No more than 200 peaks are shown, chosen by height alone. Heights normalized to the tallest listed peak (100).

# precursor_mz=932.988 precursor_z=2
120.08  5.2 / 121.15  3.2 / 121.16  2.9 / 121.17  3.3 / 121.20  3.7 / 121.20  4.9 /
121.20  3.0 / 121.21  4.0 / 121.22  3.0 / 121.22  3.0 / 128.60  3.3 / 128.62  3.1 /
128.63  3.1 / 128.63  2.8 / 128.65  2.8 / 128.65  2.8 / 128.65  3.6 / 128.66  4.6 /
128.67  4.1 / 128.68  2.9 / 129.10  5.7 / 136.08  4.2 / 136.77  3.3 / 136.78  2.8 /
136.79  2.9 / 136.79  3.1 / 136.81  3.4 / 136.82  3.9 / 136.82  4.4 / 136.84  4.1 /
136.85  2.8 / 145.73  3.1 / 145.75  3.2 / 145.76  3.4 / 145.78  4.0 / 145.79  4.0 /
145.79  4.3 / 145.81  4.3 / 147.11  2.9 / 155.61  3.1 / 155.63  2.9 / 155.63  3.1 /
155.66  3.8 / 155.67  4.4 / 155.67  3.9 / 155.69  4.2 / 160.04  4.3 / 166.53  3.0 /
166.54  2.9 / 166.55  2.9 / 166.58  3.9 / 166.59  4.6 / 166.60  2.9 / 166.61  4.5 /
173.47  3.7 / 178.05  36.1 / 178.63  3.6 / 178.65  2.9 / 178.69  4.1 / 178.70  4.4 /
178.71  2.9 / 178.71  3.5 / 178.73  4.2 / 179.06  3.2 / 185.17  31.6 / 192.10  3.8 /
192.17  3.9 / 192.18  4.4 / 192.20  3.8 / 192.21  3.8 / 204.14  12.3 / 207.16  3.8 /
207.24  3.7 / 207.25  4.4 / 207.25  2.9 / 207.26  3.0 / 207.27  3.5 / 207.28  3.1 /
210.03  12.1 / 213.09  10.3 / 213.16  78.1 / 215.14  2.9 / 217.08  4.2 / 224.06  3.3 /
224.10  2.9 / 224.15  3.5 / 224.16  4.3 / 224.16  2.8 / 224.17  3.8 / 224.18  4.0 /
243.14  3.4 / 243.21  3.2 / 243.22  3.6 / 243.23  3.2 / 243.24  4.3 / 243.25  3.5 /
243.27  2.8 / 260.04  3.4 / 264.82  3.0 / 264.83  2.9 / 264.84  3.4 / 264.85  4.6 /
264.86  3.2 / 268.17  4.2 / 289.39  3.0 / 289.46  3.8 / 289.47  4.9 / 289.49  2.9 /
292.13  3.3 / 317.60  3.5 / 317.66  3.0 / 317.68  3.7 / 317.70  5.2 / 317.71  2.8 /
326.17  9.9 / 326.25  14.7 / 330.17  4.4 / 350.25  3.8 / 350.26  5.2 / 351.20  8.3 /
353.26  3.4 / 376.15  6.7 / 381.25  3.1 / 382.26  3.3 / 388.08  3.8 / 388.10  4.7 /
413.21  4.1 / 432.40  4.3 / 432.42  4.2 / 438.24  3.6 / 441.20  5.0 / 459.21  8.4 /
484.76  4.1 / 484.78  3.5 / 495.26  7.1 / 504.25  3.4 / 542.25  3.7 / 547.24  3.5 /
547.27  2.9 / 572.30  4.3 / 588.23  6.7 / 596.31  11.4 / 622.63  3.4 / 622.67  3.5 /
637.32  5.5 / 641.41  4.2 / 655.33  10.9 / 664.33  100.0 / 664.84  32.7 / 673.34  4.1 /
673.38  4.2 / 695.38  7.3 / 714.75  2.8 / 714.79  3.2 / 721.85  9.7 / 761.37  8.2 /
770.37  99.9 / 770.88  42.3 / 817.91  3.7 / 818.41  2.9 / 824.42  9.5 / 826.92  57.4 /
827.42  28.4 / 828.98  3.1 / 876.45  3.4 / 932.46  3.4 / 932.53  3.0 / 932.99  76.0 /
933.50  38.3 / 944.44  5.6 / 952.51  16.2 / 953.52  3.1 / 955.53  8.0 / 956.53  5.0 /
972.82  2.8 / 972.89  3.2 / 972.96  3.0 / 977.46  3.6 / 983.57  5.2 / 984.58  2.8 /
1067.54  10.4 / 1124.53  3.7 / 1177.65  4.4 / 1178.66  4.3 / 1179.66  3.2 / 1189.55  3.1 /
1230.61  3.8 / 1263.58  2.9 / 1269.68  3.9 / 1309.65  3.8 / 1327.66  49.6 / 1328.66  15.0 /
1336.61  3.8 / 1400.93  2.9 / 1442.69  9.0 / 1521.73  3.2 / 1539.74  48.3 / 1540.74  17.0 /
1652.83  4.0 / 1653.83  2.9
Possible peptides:
1) IVLPDPYDKEVTGSFGK (0.99)
Modifications: none
Backbone bonds with an ion: 16 of 16
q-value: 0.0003
From protein: Glutamate synthase (NADPH) large chain (KsCSTR_24380, Q1Q3W5)
Location: 249-265
Protein's organism: Kuenenia stuttgartiensis
Precursor neutral mass: 1863.961 Da
Termini: one end was not made by the enzyme
Order not shown by the fragments: none
Peak assignments: [(120.08, "F immonium"), (129.10, "y1-H2O+"), (136.08, "Y immonium"), (147.11, "y1+"), (185.17, "a2+"), (204.14, "y2+"), (213.09, "internal PD"), (213.16, "b2+"), (292.13, "internal GSF"), (326.17, "internal LPD"), (326.25, "b3+"), (330.17, "internal EVT"), (351.20, "y3+"), (376.15, "internal DPY"), (438.24, "y4+"), (495.26, "y5+"), (504.25, "internal PYDK"), (588.23, "internal PDPYD"), (596.31, "y6+"), (655.33, "y12-H2O++"), (664.33, "y12++"), (664.84, "y12++ 13C"), (695.38, "y7+"), (721.85, "y13++"), (761.37, "y14-H2O++"), (770.37, "y14++"), (770.88, "y14++ 13C"), (817.91, "y15-H2O++"), (818.41, "y15-H2O++ 13C"), (824.42, "y8+"), (826.92, "y15++"), (827.42, "y15++ 13C"), (876.45, "y16++"), (932.99, "precursor++"), (933.50, "precursor++ 13C"), (952.51, "y9+"), (953.52, "y9+ 13C"), (1067.54, "y10+"), (1230.61, "y11+"), (1269.68, "b11+"), (1309.65, "y12-H2O+"), (1327.66, "y12+"), (1328.66, "y12+ 13C"), (1442.69, "y13+"), (1521.73, "y14-H2O+"), (1539.74, "y14+"), (1540.74, "y14+ 13C"), (1652.83, "y15+"), (1653.83, "y15+ 13C")]

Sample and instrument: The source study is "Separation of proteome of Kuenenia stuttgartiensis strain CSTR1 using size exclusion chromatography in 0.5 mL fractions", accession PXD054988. Sample origin: Candidatus Kuenenia stuttgartensis. French press lysis, SEC (Superdex 200, 100 mM ammonium bicarbonate), GAPDH internal standard, DTT/IAA, trypsin digestion, C18 desalting, nano-LC-MS/MS on Orbitrap Fusion, 60 min gradient. Digested with trypsin. Instrument used: Orbitrap Fusion. Fragmentation used: HCD.